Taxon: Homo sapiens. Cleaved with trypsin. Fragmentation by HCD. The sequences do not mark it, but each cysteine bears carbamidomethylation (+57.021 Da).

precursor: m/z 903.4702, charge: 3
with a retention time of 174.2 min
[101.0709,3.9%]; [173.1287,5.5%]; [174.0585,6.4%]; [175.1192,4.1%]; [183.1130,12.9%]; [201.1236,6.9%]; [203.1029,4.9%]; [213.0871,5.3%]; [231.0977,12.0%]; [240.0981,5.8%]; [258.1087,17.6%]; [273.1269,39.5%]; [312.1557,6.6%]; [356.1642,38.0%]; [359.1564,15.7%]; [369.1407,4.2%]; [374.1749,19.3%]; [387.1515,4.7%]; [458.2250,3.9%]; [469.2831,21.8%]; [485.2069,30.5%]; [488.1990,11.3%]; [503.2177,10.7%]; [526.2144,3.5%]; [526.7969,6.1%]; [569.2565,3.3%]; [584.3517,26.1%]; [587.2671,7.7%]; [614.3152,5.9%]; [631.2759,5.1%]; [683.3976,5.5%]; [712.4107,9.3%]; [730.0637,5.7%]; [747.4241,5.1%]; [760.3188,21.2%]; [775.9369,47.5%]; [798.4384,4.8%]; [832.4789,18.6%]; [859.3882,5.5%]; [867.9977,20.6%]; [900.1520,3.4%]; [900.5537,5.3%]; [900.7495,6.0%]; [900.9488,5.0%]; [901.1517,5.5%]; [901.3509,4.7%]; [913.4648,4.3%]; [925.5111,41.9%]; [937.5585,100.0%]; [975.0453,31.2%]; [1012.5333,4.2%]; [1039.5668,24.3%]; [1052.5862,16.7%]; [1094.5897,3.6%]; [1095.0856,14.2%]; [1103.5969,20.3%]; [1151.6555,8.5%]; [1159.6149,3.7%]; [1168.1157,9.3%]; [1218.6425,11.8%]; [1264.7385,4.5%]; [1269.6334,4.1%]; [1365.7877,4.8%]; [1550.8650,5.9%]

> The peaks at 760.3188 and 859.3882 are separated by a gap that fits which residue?
That is a gap of 99.0694, so it matches valine (V) (residue mass 99.0684).

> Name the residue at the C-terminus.
Arginine (R)

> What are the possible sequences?
1. [+42.0106]-MVTEQEVDAIGQTLVDPKQPLQAR - 99%

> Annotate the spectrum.
Imm-Q (101.0709), internal-VT-CO (173.1287), b1 (174.0585), y1 (175.1192), internal-VT-H2O (183.1130), internal-VT (201.1236), internal-TE-CO (203.1029), internal-DP (213.0871), internal-TE (231.0977), internal-EQ-H2O (240.0981), internal-EQ (258.1087), b2 (273.1269), internal-VDP (312.1557), b3-H2O (356.1642), internal-TEQ (359.1564), internal-EQE-H2O (369.1407), b3 (374.1749), internal-EQE (387.1515), internal-VTEQ (458.2250), y8^2 (469.2831), b4-H2O (485.2069), internal-TEQE (488.1990), b4 (503.2177), y9^2 (526.7969), y5 (584.3517), b5 (631.2759), y12^2 (683.3976), y6 (712.4107), y13^2 (747.4241), b6 (760.3188), y14^2 (775.9369), y15^2 (832.4789), b7 (859.3882), y16^2 (867.9977), y17^2 (925.5111), y8 (937.5585), y18^2 (975.0453), y19^2 (1039.5668), y9 (1052.5862), y20-H2O^2 (1094.5897), y20-NH3^2 (1095.0856), y20^2 (1103.5969), y10 (1151.6555), y21-NH3^2 (1159.6149), y22^2 (1218.6425), y11 (1264.7385), y12 (1365.7877), y14 (1550.8650)